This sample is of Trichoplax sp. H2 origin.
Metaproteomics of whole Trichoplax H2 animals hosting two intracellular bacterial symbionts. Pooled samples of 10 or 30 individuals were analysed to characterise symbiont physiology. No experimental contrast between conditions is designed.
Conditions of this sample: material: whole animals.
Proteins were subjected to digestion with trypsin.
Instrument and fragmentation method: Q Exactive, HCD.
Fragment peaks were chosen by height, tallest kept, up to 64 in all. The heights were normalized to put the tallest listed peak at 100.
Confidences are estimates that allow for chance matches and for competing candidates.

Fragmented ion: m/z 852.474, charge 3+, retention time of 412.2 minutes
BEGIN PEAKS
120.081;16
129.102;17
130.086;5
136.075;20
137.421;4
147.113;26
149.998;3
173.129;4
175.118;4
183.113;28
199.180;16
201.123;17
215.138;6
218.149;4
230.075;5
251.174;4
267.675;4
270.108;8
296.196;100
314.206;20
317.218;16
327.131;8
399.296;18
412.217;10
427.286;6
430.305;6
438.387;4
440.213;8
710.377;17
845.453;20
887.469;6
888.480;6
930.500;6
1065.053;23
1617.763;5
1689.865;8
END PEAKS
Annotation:
| m/z | ion |
|---|---|
| 147.113 | y1+ +K |
| 218.149 | y2+ +A |
| 845.453 | y16++ |
| 930.500 | y18++ +GI |
| 1065.053 | y21++ +PGD |
| 201.123 | b2+ +VT |
| 314.206 | b3+ +L |
| 427.286 | b4+ +I |
| 129.102 | y1-H2O+ |
| 130.086 | y1-NH3+ |
| 183.113 | b2-H2O+ |
| 296.196 | b3-H2O+ |
| 173.129 | a2+ |
| 399.296 | a4+ |
| 215.138 | internal TL |
| 230.075 | internal GDG |
| 270.108 | internal PGD |
| 327.131 | internal PGDG |
| 440.213 | internal PGDGI |
| 120.081 | immonium F |
Putative peptide: VTLIPGDGIGPEISEAVKEIFATAK (probable)
Modifications: none | Cleavages seen: 7 of 24 | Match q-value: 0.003 | Residues whose order the peaks leave open: V1-T2, P5-D7, G8-I9, G10-T23